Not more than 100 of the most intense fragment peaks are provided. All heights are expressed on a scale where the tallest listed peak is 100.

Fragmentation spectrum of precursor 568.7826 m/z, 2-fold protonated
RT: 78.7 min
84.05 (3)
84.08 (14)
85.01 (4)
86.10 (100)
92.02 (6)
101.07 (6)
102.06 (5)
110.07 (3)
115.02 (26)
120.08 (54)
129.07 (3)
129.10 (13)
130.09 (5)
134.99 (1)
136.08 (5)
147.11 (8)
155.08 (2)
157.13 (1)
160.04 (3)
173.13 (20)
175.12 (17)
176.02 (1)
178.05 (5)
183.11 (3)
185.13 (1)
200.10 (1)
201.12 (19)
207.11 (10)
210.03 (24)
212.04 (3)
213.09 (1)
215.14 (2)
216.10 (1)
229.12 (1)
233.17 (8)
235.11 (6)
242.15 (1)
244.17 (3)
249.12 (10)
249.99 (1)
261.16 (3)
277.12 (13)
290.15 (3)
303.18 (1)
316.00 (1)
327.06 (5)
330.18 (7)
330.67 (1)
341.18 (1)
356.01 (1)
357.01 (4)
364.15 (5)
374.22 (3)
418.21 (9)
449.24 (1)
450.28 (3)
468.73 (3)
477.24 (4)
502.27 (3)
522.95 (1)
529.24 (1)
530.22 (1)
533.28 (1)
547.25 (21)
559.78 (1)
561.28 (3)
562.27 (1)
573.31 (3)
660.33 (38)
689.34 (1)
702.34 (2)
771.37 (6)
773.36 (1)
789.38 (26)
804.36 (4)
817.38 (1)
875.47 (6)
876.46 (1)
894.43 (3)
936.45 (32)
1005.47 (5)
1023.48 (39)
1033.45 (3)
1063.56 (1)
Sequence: ISFEIEQDR [99%]
Modified residues: none
Monoisotopic mass: 1135.5510 Da
Mass error: -0.3 ppm
Matched intensity: 69%
Bond coverage: 8 of 8
Observed mass: 1135.551 Da
Explained peaks: 84.05: immonium E-H2O; 86.10: immonium L/I; 101.07: immonium Q; 102.06: immonium E; 120.08: immonium F; 173.13: a2; 175.12: y1; 183.11: b2-H2O; 201.12: b2; 207.11: internal-SF-CO; 235.11: internal-SF; 249.12: internal-FE-CO; 277.12: internal-FE; 290.15: y2; 330.18: b3-H2O; 330.67: y5^2; 364.15: internal-SFE; 418.21: y3; 449.24: a4; 468.73: y7^2; 477.24: b4; 529.24: y4-H2O; 530.22: y4-NH3; 547.25: y4; 559.78: parent-H2O^2; 660.33: y5; 771.37: y6-H2O; 789.38: y6; 936.45: y7; 1005.47: y8-H2O; 1023.48: y8

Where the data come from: Digest: trypsin. MS instrument: Q Exactive.